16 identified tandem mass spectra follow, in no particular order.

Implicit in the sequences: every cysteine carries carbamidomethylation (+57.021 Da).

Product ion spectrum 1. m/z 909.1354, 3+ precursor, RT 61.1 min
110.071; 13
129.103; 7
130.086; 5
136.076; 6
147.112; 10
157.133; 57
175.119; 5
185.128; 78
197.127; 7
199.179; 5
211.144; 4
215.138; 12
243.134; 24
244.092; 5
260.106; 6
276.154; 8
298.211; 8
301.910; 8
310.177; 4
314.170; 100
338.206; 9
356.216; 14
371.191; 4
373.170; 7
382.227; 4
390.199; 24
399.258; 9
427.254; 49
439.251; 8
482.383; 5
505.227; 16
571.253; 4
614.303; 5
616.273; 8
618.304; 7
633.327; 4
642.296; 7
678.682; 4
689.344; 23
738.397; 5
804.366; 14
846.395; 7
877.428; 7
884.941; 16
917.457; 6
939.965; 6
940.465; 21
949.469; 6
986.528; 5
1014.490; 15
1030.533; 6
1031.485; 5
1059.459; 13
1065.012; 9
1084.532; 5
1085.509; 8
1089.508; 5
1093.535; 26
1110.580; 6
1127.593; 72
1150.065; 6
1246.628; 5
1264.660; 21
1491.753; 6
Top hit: AIELLGTMQGGYNIHPLIDALDNEK - 0.99
PTMs: none | Theoretical neutral mass: 2724.3793 Da | Intensity explained: 84%
Identified fragments: 147.11 y1 +K | 276.15 y2 +E | 390.20 y3 +N | 505.23 y4 +D | 618.30 y5 +L | 689.34 y6 +A | 804.37 y7 +D | 917.46 y8 +I | 1030.53 y9 +L | 1127.59 y10 +P | 1264.66 y11 +H | 1491.75 y13 +NI | 884.94 y16^2 +GGY | 1014.49 y18^2 +MQ | 1065.01 y19^2 +T | 1093.54 y20^2 +G | 1150.07 y21^2 +L | 185.13 b2 +AI | 314.17 b3 +E | 427.25 b4 +L | 129.10 y1-H2O | 130.09 y1-NH3 | 373.17 y3-NH3 | 1110.58 y10-NH3 | 1246.63 y11-H2O | 939.97 y17-H2O^2 | 1084.53 y20-H2O^2 | 940.47 b9-NH3 | 157.13 a2 | 399.26 a4 | 211.14 internal-PL | 215.14 internal-IE-CO | 243.13 internal-IE | 244.09 internal-NE | 260.11 internal-MQ | 338.21 internal-IEL-H2O | 356.22 internal-IEL | 439.25 internal-PLID | 110.07 imm(H) | 136.08 imm(Y)

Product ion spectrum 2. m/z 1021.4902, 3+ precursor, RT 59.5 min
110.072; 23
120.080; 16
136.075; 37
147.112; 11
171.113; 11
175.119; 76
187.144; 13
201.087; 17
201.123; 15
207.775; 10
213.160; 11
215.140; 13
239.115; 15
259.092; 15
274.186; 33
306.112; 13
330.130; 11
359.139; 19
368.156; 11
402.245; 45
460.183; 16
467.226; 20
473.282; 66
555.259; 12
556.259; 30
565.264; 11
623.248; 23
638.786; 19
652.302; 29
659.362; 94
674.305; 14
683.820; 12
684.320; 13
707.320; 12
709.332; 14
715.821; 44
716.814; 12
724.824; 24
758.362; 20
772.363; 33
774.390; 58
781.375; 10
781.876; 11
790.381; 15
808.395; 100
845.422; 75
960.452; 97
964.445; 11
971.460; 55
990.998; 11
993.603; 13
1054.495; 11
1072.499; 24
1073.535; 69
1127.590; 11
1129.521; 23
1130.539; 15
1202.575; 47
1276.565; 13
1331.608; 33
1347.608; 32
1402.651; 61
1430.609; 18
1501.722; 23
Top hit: HTEVGQGVYTGM(ox)ATLVAEELDADWAQVR - 0.99
PTMs: oxidation on M12 | Theoretical neutral mass: 3061.4451 Da | Intensity explained: 86%
Identified fragments: 175.12 y1 +R | 274.19 y2 +V | 402.25 y3 +Q | 473.28 y4 +A | 659.36 y5 +W | 774.39 y6 +D | 845.42 y7 +A | 960.45 y8 +D | 1073.54 y9 +L | 1202.58 y10 +E | 1331.61 y11 +E | 1402.65 y12 +A | 1501.72 y13 +V | 239.12 b2 +HT | 368.16 b3 +E | 467.23 b4 +V | 652.30 b6 +GQ | 709.33 b7 +G | 808.40 b8 +V | 971.46 b9 +Y | 1072.50 b10 +T | 1129.52 b11 +G | 565.26 b11^2 | 1276.57 b12 +M(ox) | 638.79 b12^2 | 1347.61 b13 +A | 674.31 b13^2 | 724.82 b14^2 +T | 781.38 b15^2 +L | 790.38 b8-H2O | 1054.50 b10-H2O | 556.26 b11-H2O^2 | 1430.61 b14-H2O | 715.82 b14-H2O^2 | 772.36 b15-H2O^2 | 171.11 internal-VA | 187.14 internal-TL-CO | 201.09 internal-AE | 213.16 internal-LV | 215.14 internal-TL | 259.09 internal-EE | 306.11 internal-TGM(ox) | 330.13 internal-AEE | 110.07 imm(H) | 136.08 imm(Y) | 781.88 b15^2 13C

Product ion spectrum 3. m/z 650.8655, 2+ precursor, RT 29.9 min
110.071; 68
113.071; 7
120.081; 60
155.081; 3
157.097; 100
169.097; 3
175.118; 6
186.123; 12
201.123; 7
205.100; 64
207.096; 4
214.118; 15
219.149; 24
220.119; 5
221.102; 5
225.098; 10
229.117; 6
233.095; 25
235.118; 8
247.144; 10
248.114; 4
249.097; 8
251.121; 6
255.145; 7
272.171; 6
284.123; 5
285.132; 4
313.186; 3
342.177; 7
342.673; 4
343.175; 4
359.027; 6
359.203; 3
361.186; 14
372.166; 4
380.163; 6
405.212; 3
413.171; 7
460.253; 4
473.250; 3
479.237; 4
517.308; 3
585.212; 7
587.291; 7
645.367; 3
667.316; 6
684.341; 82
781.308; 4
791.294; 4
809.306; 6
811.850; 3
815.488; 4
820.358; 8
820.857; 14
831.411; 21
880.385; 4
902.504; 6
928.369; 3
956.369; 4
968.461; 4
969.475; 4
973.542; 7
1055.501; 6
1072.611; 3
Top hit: EVVASGLQGTAIR - 0.90
PTMs: none | Theoretical neutral mass: 1299.7147 Da | Intensity explained: 5%
Identified fragments: 175.12 y1 +R | 517.31 y5 | 645.37 y6 +Q | 902.50 y9 +SGL | 973.54 y10 +A | 1072.61 y11 +V | 229.12 b2 +EV | 201.12 a2

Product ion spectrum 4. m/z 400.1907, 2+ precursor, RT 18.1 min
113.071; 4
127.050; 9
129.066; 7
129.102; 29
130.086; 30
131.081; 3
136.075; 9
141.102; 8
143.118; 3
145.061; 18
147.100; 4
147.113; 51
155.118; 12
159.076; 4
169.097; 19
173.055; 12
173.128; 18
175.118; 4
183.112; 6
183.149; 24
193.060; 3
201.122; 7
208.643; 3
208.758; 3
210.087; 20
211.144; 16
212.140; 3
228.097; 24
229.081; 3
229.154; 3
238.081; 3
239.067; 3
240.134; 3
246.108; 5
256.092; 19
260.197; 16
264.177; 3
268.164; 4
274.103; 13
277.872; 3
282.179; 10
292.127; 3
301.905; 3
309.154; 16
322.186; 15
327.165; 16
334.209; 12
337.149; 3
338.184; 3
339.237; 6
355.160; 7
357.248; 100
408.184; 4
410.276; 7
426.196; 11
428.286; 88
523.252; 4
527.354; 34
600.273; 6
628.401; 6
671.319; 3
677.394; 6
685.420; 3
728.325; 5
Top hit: AGAYDFR - 0.90
PTMs: none | Theoretical neutral mass: 798.3661 Da | Intensity explained: 6%
Identified fragments: 175.12 y1 +R | 322.19 y2 +F | 600.27 y4 +YD | 671.32 y5 +A | 728.33 y6 +G | 129.07 b2 +AG | 292.13 y4-NH3^2 | 136.08 imm(Y)

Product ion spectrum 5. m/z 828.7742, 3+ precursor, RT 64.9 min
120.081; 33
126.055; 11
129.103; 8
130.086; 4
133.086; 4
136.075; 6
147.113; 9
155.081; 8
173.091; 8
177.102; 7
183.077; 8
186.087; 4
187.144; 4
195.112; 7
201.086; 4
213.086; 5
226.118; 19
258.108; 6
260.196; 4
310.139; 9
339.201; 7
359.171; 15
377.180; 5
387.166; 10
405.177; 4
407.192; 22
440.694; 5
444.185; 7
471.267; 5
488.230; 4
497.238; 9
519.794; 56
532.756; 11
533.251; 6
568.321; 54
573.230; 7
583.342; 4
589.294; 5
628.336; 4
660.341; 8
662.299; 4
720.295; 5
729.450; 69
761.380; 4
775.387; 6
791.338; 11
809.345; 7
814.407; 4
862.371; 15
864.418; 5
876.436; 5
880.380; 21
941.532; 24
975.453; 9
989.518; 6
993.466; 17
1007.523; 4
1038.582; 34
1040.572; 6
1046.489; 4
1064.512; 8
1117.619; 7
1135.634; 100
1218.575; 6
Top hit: EAGFGEFAALAATLPPPDPASLTLK - 0.99
PTMs: none | Theoretical neutral mass: 2483.2948 Da | Intensity explained: 78%
Identified fragments: 147.11 y1 +K | 260.20 y2 +L | 729.45 y7 | 941.53 y9 +PD | 471.27 y9^2 | 1038.58 y10 +P | 519.79 y10^2 | 1135.63 y11 +P | 568.32 y11^2 | 1040.57 y21^2 | 201.09 b2 +EA | 258.11 b3 +G | 405.18 b4 +F | 809.35 b8 | 880.38 b9 +A | 993.47 b10 +L | 1064.51 b11 +A | 129.10 y1-H2O | 130.09 y1-NH3 | 1117.62 y11-H2O | 183.08 b2-H2O | 387.17 b4-H2O | 444.19 b5-H2O | 573.23 b6-H2O | 720.30 b7-H2O | 791.34 b8-H2O | 862.37 b9-H2O | 975.45 b10-H2O | 1046.49 b11-H2O | 1218.58 b13-H2O | 173.09 a2 | 377.18 a4 | 195.11 internal-PP | 213.09 internal-PD | 310.14 internal-PPD | 407.19 internal-PPPD | 583.34 internal-PASLTL | 120.08 imm(F)

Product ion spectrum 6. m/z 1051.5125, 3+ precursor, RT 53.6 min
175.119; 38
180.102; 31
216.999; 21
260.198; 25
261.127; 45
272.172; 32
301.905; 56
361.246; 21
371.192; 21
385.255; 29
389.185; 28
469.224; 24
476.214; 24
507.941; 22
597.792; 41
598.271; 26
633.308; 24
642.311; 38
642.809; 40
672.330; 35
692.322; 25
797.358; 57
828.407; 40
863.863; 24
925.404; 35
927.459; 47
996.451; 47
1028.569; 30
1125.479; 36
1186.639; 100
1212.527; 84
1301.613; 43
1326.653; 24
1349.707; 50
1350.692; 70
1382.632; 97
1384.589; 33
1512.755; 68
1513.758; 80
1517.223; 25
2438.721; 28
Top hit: RAETVDGVVDTSALEQVGLSEAQAQEMYR - 0.90
PTMs: none | Theoretical neutral mass: 3151.5092 Da | Intensity explained: 40%
Identified fragments: 175.12 y1 +R | 469.22 y3 +MY | 598.27 y4 +E | 797.36 y6 +AQ | 925.40 y7 +Q | 996.45 y8 +A | 1125.48 y9 +E | 1212.53 y10 +S | 1382.63 y12 +GL | 672.33 b6 | 828.41 b8 +GV | 1301.61 b13 | 642.31 b13-H2O^2 | 642.81 b13-NH3^2 | 371.19 internal-LEQ

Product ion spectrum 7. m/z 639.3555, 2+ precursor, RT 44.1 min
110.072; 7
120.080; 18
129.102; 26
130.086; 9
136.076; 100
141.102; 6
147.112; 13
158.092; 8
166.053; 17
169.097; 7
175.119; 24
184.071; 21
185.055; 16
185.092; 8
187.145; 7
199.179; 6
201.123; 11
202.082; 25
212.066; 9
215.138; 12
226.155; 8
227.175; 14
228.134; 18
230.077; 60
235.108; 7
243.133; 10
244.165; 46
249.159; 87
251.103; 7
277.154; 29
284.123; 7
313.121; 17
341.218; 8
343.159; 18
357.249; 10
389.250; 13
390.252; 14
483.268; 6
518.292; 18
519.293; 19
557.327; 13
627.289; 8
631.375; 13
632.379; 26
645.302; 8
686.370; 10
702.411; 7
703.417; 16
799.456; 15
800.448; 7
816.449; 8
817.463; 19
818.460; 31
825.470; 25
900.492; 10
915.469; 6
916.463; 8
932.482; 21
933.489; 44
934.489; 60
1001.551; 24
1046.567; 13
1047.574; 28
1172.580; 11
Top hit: YLTTLEAELPK - 0.99
PTMs: none | Theoretical neutral mass: 1276.6915 Da | Intensity explained: 33%
Identified fragments: 147.11 y1 +K | 244.17 y2 +P | 357.25 y3 +L | 557.33 y5 +AE | 686.37 y6 +E | 799.46 y7 +L | 1001.55 y9 +TT | 277.15 b2 +YL | 129.10 y1-H2O | 130.09 y1-NH3 | 226.16 y2-H2O | 249.16 a2 | 136.08 imm(Y)

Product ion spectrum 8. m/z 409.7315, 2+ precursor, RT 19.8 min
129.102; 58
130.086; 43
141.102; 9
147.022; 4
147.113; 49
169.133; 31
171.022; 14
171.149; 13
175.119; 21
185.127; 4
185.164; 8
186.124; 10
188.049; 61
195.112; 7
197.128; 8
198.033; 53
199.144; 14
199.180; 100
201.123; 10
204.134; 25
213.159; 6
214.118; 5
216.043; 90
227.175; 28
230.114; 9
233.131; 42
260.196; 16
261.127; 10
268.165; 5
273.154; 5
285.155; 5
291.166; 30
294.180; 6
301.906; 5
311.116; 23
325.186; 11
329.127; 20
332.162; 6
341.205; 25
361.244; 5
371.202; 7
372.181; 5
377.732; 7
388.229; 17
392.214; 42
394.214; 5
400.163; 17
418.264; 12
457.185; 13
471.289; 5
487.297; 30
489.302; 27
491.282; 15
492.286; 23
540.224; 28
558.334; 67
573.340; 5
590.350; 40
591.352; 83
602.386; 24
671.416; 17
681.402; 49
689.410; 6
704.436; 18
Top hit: M(ox)LAVNVR - 0.90
PTMs: oxidation on M1 | Theoretical neutral mass: 817.4480 Da | Intensity explained: 16%
Identified fragments: 175.12 y1 +R | 388.23 y3 +NV | 487.30 y4 +V | 558.33 y5 +A | 671.42 y6 +L | 261.13 b2 +M(ox)L | 332.16 b3 +A | 371.20 y3-NH3 | 197.13 b2-CH4SO | 268.17 b3-CH4SO | 233.13 a2 | 377.73 p-CH4SO^2

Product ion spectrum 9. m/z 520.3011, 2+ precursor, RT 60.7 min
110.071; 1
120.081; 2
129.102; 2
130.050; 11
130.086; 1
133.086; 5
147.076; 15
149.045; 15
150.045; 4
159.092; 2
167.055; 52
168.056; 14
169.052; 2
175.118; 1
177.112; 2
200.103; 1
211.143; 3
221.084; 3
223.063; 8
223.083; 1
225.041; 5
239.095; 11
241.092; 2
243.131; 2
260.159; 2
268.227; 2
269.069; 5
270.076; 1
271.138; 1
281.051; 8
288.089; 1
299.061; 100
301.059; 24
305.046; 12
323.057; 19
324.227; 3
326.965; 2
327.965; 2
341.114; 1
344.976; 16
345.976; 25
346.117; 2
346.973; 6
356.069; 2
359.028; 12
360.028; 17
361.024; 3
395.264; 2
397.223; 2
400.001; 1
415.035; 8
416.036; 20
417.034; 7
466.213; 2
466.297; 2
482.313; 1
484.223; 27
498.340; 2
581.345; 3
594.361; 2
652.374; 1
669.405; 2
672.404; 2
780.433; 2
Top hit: WPLLAAQLQ - 0.85 or something else - 0.15
PTMs: none | Theoretical neutral mass: 1038.5862 Da | Intensity explained: 8%
Identified fragments: 147.08 y1 +Q | 260.16 y2 +L | 397.22 b3 +WPL | 581.35 b5 +LA | 652.37 b6 +A | 780.43 b7 +Q | 130.05 y1-NH3 | 243.13 y2-NH3 | 159.09 imm(W)

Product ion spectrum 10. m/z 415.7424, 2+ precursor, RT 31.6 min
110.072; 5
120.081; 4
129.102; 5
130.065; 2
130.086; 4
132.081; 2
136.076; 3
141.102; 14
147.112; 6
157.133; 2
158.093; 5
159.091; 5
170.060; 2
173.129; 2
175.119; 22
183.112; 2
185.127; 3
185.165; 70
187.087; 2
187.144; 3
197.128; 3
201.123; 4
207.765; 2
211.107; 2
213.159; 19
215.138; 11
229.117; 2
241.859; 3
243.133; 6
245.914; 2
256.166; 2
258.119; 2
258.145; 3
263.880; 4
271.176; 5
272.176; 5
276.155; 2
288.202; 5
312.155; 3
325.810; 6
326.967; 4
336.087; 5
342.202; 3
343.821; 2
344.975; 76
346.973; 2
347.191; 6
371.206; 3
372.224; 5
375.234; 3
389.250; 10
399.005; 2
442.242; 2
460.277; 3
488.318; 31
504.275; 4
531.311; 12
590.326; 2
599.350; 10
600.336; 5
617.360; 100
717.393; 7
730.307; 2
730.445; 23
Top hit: IWALAEK - 0.90
PTMs: none | Theoretical neutral mass: 829.4698 Da | Intensity explained: 11%
Identified fragments: 147.11 y1 +K | 276.16 y2 +E | 347.19 y3 +A | 460.28 y4 +L | 531.31 y5 +A | 717.39 y6 +W | 371.21 b3 +IWA | 129.10 y1-H2O | 130.09 y1-NH3 | 258.15 y2-H2O | 272.18 a2 | 159.09 imm(W)

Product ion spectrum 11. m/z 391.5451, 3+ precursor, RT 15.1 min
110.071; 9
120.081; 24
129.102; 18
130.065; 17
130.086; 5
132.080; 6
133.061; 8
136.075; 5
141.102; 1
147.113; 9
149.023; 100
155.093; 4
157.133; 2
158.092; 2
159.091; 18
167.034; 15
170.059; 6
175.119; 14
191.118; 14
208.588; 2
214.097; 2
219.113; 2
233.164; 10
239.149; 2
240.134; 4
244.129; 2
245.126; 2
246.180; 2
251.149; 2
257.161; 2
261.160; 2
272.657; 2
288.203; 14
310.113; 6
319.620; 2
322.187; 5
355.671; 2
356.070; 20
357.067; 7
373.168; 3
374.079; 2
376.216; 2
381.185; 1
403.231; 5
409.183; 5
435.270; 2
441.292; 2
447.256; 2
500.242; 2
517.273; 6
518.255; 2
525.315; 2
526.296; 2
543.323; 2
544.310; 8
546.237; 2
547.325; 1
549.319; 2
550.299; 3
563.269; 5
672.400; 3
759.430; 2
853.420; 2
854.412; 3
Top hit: WWQKPATQK - 0.90
PTMs: none | Theoretical neutral mass: 1171.6138 Da | Intensity explained: 17%
Identified fragments: 147.11 y1 +K | 376.22 y3 +TQ | 447.26 y4 +A | 544.31 y5 +P | 272.66 y5^2 | 672.40 y6 +K | 373.17 b2 +WW | 129.10 y1-H2O | 130.09 y1-NH3 | 257.16 y2-H2O | 526.30 y5-H2O | 159.09 imm(W)

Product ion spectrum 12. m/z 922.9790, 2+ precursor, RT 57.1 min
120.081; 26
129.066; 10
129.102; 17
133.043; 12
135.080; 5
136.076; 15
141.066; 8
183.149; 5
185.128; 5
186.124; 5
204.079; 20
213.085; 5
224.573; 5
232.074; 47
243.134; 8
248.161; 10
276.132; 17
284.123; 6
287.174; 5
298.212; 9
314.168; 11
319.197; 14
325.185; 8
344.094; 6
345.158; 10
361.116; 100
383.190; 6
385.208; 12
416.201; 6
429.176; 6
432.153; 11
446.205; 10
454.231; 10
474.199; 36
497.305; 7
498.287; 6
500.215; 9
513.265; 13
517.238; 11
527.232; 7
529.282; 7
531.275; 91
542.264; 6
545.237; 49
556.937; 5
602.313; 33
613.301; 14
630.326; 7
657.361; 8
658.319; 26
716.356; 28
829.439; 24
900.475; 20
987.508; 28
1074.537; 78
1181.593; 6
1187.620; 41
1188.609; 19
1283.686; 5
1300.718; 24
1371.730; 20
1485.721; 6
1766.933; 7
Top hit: CAELALLSSALNAPDATK - 0.99
PTMs: only the fixed ones | Theoretical neutral mass: 1843.9350 Da | Intensity explained: 73%
Identified fragments: 248.16 y2 +TK | 319.20 y3 +A | 531.28 y5 +PD | 602.31 y6 +A | 716.36 y7 +N | 829.44 y8 +L | 900.48 y9 +A | 987.51 y10 +S | 1074.54 y11 +S | 1187.62 y12 +L | 1300.72 y13 +L | 232.07 b2 +CA | 361.12 b3 +E | 474.20 b4 +L | 545.24 b5 +A | 658.32 b6 +L | 129.10 y1-H2O | 513.27 y5-H2O | 1283.69 y13-NH3 | 527.23 b5-H2O | 133.04 a1 | 204.08 a2 | 446.21 a4 | 630.33 a6 | 185.13 internal-LA | 213.09 internal-PD | 243.13 internal-EL | 284.12 internal-APD | 298.21 internal-LAL | 314.17 internal-AEL | 385.21 internal-AELA

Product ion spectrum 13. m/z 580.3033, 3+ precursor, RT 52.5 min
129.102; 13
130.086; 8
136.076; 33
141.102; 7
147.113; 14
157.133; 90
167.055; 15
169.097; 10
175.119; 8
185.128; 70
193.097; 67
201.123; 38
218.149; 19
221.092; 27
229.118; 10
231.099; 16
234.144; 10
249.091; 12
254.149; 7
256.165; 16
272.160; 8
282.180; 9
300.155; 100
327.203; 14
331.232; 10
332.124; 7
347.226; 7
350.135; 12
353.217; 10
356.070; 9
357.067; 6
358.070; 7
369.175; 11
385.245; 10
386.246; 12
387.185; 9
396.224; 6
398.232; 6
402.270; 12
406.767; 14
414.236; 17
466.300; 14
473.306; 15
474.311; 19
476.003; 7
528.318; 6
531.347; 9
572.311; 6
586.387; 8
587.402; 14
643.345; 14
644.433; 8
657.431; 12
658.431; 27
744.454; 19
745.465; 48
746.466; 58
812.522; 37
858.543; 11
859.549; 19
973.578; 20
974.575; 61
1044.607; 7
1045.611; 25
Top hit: GYEVTM(ox)TEPALALLSK - 0.99
PTMs: oxidation on M6 | Theoretical neutral mass: 1737.8859 Da | Intensity explained: 26%
Identified fragments: 147.11 y1 +K | 234.14 y2 +S | 347.23 y3 +L | 531.35 y5 +AL | 644.43 y6 +L | 812.52 y8 +PA | 406.77 y8^2 | 221.09 b2 +GY | 350.14 b3 +E | 129.10 y1-H2O | 130.09 y1-NH3 | 332.12 b3-H2O | 193.10 a2 | 256.17 internal-ALA | 282.18 internal-PAL | 353.22 internal-PALA | 385.25 internal-ALLS | 466.30 internal-PALAL | 136.08 imm(Y)

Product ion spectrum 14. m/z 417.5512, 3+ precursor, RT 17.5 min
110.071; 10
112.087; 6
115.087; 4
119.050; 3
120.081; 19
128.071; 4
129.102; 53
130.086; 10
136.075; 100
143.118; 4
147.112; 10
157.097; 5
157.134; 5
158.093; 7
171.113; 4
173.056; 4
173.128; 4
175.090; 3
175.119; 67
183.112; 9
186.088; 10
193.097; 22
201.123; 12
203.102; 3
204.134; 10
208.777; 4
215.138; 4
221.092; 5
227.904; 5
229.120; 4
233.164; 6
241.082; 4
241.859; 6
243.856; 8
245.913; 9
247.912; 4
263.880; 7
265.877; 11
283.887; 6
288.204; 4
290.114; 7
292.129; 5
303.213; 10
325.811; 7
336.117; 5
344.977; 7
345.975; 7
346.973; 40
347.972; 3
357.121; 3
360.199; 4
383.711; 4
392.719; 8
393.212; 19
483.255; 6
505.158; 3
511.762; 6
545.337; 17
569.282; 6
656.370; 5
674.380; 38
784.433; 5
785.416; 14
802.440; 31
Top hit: IDGYQEELKR - 0.99
PTMs: none | Theoretical neutral mass: 1249.6303 Da | Intensity explained: 55%
Identified fragments: 175.12 y1 +R | 303.21 y2 +K | 545.34 y4 +EL | 674.38 y5 +E | 802.44 y6 +Q | 483.26 y7^2 +Y | 511.76 y8^2 +G | 569.28 y9^2 +D | 229.12 b2 +ID | 158.09 y1-NH3 | 656.37 y5-H2O | 784.43 y6-H2O | 785.42 y6-NH3 | 392.72 y6-H2O^2 | 393.21 y6-NH3^2 | 201.12 a2 | 173.06 internal-DG | 193.10 internal-GY-CO | 221.09 internal-GY | 292.13 internal-YQ | 336.12 internal-DGY | 112.09 imm(R-NH3) | 136.08 imm(Y)

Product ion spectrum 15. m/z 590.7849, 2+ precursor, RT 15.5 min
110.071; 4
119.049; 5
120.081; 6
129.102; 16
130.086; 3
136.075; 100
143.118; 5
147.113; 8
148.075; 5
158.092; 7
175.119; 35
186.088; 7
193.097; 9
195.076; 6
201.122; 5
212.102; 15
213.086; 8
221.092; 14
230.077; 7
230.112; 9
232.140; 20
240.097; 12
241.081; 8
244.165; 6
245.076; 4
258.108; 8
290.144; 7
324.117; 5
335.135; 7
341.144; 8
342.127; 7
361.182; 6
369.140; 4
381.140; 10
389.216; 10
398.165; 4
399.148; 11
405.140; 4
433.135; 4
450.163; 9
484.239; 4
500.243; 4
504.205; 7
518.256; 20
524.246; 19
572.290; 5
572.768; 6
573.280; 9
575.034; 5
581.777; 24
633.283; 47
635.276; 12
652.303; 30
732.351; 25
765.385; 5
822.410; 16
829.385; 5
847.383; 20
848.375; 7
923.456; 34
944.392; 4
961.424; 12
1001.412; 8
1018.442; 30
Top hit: QETGIQYEGR - 0.99
PTMs: none | Theoretical neutral mass: 1179.5520 Da | Intensity explained: 48%
Identified fragments: 175.12 y1 +R | 232.14 y2 +G | 361.18 y3 +E | 524.25 y4 +Y | 652.30 y5 +Q | 765.39 y6 +I | 822.41 y7 +G | 923.46 y8 +T | 258.11 b2 +QE | 158.09 y1-NH3 | 635.28 y5-NH3 | 240.10 b2-H2O | 241.08 b2-NH3 | 341.14 b3-H2O | 342.13 b3-NH3 | 398.17 b4-H2O | 399.15 b4-NH3 | 230.11 a2 | 581.78 p-H2O^2 | 136.08 imm(Y)

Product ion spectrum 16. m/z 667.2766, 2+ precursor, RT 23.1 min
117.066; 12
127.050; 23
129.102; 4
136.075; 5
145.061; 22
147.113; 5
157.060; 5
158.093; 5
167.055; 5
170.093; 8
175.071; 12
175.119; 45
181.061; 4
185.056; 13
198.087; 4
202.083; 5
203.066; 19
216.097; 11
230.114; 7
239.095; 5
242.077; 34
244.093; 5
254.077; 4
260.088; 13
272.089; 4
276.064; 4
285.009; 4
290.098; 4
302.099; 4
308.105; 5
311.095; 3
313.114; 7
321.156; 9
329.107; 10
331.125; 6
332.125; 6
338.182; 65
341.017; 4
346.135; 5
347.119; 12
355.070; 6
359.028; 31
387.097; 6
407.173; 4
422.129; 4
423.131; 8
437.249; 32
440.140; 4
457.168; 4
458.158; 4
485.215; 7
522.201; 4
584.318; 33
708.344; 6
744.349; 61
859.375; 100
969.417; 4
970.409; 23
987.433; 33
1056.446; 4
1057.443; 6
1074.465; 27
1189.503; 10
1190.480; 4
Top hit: GSDSQDCFVYR - 0.99
PTMs: only the fixed ones | Theoretical neutral mass: 1332.5405 Da | Intensity explained: 83%
Identified fragments: 175.12 y1 +R | 338.18 y2 +Y | 437.25 y3 +V | 584.32 y4 +F | 744.35 y5 +C | 859.38 y6 +D | 987.43 y7 +Q | 1074.47 y8 +S | 1189.50 y9 +D | 145.06 b2 +GS | 260.09 b3 +D | 347.12 b4 +S | 158.09 y1-NH3 | 321.16 y2-NH3 | 969.42 y7-H2O | 970.41 y7-NH3 | 485.22 y7-H2O^2 | 1056.45 y8-H2O | 1057.44 y8-NH3 | 127.05 b2-H2O | 242.08 b3-H2O | 329.11 b4-H2O | 457.17 b5-H2O | 117.07 a2 | 175.07 internal-SD-CO | 185.06 internal-SD-H2O | 198.09 internal-SQ-H2O | 203.07 internal-SD | 216.10 internal-SQ | 244.09 internal-QD | 272.09 internal-SDS-H2O | 276.06 internal-DC | 290.10 internal-SDS | 308.11 internal-CF | 313.11 internal-DSQ-H2O | 331.13 internal-DSQ | 407.17 internal-CFV | 423.13 internal-DCF | 522.20 internal-DCFV | 136.08 imm(Y)

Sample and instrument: Digestion protease: trypsin. Spectra were recorded on Q Exactive using HCD fragmentation.